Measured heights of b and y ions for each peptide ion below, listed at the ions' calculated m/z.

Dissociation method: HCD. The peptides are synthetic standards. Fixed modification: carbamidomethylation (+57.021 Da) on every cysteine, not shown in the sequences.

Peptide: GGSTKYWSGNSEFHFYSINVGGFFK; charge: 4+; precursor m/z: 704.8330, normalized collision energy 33
147.11 [31] <y1>
202.08 [18] <b3>
294.18 [33] <y2>
303.13 [7] <b4>
441.25 [5] <y8++>
441.25 [5] <y3>
498.27 [13] <y4>
555.29 [100] <y5>
566.30 [6] <y10++>
594.29 [15] <b6>
654.36 [32] <y6>
708.36 [7] <y12++>
768.40 [40] <y7>
769.84 [8] <b14++>
780.37 [16] <b7>
889.93 [6] <y15++>
924.90 [5] <b16++>
968.52 [9] <y9>
975.46 [10] <y17++>
1018.98 [8] <y18++>
1131.58 [20] <y10>
1278.65 [10] <y11>

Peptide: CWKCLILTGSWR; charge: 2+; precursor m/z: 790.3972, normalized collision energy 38
175.12 [99] <y1>
347.12 [23] <b2>
505.25 [21] <y4>
606.30 [44] <y5>
635.24 [14] <b4>
719.38 [65] <y6>
832.47 [62] <y7>
945.55 [53] <y8>
1105.58 [100] <y9>
1233.68 [72] <y10>

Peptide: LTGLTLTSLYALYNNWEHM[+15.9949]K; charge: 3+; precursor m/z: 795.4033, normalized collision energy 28
147.11 [16] <y1>
215.14 [74] <b2>
272.16 [33] <b3>
294.15 [18] <y2>
385.24 [12] <b4>
431.21 [17] <y3>
486.29 [15] <b5>
560.25 [11] <y4>
742.84 [13] <y11++>
799.38 [13] <y12++>
842.89 [24] <y13++>
860.37 [26] <y6>
893.42 [89] <y14++>
949.96 [38] <y15++>
974.41 [22] <y7>
1000.48 [100] <y16++>
1057.02 [14] <y17++>
1085.54 [86] <y18++>
1136.06 [28] <y19++>
1137.48 [36] <y8>
1250.56 [10] <y9>
1321.60 [16] <y10>
1484.66 [14] <y11>

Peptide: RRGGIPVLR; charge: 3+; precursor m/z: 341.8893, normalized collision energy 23
175.12 [60] <y1>
242.67 [100] <y4++>
270.67 [24] <b5++>
288.20 [15] <y2>
368.73 [94] <b7++>
387.27 [24] <y3>
425.27 [69] <b8++>
434.28 [23] <y8++>
484.32 [94] <y4>
540.34 [12] <b5>
711.45 [12] <y7>

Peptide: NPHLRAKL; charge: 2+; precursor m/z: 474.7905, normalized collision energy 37
132.10 [7] <y1>
212.10 [3] <b2>
260.20 [4] <y2>
331.23 [3] <y3>
349.16 [3] <b3>
369.24 [93] <y6++>
409.24 [8] <b7++>
417.77 [26] <y7++>
487.34 [31] <y4>
600.42 [100] <y5>
737.48 [57] <y6>
817.48 [3] <b7>
834.53 [8] <y7>

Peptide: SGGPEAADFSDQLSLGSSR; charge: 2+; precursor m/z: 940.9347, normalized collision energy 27
145.06 [1] <b2>
175.12 [6] <y1>
202.08 [2] <b3>
262.15 [10] <y2>
299.14 [7] <b4>
349.18 [12] <y3>
406.20 [58] <y4>
428.18 [23] <b5>
499.21 [41] <b6>
519.29 [24] <y5>
570.25 [26] <b7>
606.32 [61] <y6>
685.28 [19] <b8>
719.40 [23] <y7>
832.35 [14] <b9>
840.40 [47] <y16++>
847.46 [24] <y8>
868.91 [21] <y17++>
897.42 [2] <y18++>
919.38 [4] <b10>
962.49 [26] <y9>
1034.41 [5] <b11>
1049.52 [58] <y10>
1162.46 [5] <b12>
1196.59 [51] <y11>
1275.55 [7] <b13>
1311.62 [91] <y12>
1362.58 [4] <b14>
1382.65 [100] <y13>
1453.69 [35] <y14>
1475.66 [3] <b15>
1582.73 [5] <y15>

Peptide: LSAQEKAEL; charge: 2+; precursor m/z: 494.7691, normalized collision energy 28
132.10 [57] <y1>
201.12 [100] <b2>
261.14 [6] <y2>
272.16 [3] <b3>
329.18 [7] <b6++>
332.18 [3] <y3>
359.19 [15] <y6++>
364.70 [3] <b7++>
394.71 [26] <y7++>
400.22 [8] <b4>
429.22 [22] <b8++>
438.23 [12] <y8++>
460.28 [29] <y4>
529.26 [9] <b5>
589.32 [52] <y5>
717.38 [33] <y6>
728.39 [16] <b7>
788.41 [85] <y7>
857.44 [41] <b8>
875.45 [78] <y8>

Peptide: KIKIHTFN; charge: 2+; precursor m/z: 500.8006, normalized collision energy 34
133.06 [50] <y1>
242.19 [25] <b2>
280.13 [48] <y2>
361.24 [16] <b6++>
370.28 [5] <b3>
381.18 [11] <y3>
434.77 [45] <b7++>
483.37 [6] <b4>
518.24 [46] <y4>
620.42 [21] <b5>
631.32 [22] <y5>
721.47 [17] <b6>
759.41 [100] <y6>
872.50 [51] <y7>

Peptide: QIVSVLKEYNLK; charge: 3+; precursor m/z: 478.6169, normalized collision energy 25
147.11 [5] <y1>
242.15 [3] <b2>
260.20 [2] <y2>
341.22 [1] <b3>
374.24 [1] <y3>
397.72 [8] <y6++>
454.27 [16] <y7++>
503.80 [13] <y8++>
527.32 [1] <b5>
537.30 [6] <y4>
547.32 [100] <y9++>
596.85 [75] <y10++>
640.40 [1] <b6>
644.37 [3] <b11++>
653.39 [5] <y11++>
666.35 [13] <y5>
794.44 [8] <y6>
907.52 [4] <y7>
1006.59 [1] <y8>
1093.63 [1] <y9>

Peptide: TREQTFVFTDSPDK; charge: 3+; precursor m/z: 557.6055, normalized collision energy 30
147.11 [8] <y1>
308.66 [4] <b5++>
359.19 [36] <y3>
382.19 [10] <b6++>
405.19 [11] <y7++>
446.22 [26] <y4>
515.26 [10] <b4>
561.25 [30] <y5>
616.30 [47] <b5>
662.30 [56] <y6>
763.37 [88] <b6>
809.37 [100] <y7>
862.44 [50] <b7>
908.44 [38] <y8>
1009.51 [4] <b8>

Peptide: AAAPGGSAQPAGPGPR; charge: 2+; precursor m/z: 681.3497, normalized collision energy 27
143.08 [3] <b2>
214.12 [2] <b3>
272.17 [1] <y2>
311.17 [1] <b4>
368.19 [1] <b5>
425.21 [1] <b6>
426.25 [1] <y4>
483.27 [2] <y5>
497.76 [1] <y11++>
512.25 [1] <b7>
526.27 [1] <y12++>
554.30 [1] <y6>
574.79 [100] <y13++>
583.28 [1] <b8>
610.31 [20] <y14++>
645.83 [1] <y15++>
651.36 [15] <y7>
711.34 [3] <b9>
779.42 [4] <y8>
850.45 [3] <y9>
879.43 [1] <b11>
936.45 [1] <b12>
937.48 [2] <y10>
994.51 [3] <y11>
1051.53 [4] <y12>
1148.58 [8] <y13>
1219.62 [1] <y14>

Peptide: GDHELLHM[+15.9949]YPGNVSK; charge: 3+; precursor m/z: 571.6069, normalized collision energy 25
147.11 [25] <y1>
173.06 [8] <b2>
234.14 [31] <y2>
301.17 [6] <y6++>
310.11 [18] <b3>
333.21 [3] <y3>
401.70 [70] <b7++>
439.16 [16] <b4>
456.22 [15] <y8++>
475.21 [96] <b8++>
504.28 [7] <y5>
524.75 [38] <y9++>
552.24 [17] <b5>
556.75 [55] <b9++>
581.29 [12] <y10++>
601.33 [100] <y6>
637.83 [15] <y11++>
665.33 [22] <b6>
690.80 [31] <b12++>
702.35 [32] <y12++>
740.34 [23] <b13++>
764.39 [36] <y7>
770.88 [12] <y13++>
783.85 [11] <b14++>
802.38 [11] <b7>
911.43 [21] <y8>
1112.48 [3] <b9>

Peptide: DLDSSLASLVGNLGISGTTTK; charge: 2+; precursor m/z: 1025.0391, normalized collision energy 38
147.11 [16] <y1>
229.12 [38] <b2>
248.16 [25] <y2>
344.15 [46] <b3>
507.28 [43] <y5>
594.31 [100] <y6>
631.29 [15] <b6>
764.41 [61] <y8>
1048.56 [85] <y11>
1147.63 [26] <y12>
1347.75 [36] <y14>
1418.78 [20] <y15>

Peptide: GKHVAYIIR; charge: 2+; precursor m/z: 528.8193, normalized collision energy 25
175.12 [9] <y1>
186.12 [11] <b2>
323.18 [7] <b3>
401.29 [3] <y3>
422.25 [14] <b4>
436.26 [100] <y7++>
493.29 [5] <b5>
500.31 [2] <y8++>
564.35 [8] <y4>
635.39 [31] <y5>
734.46 [29] <y6>
871.51 [16] <y7>
882.52 [3] <b8>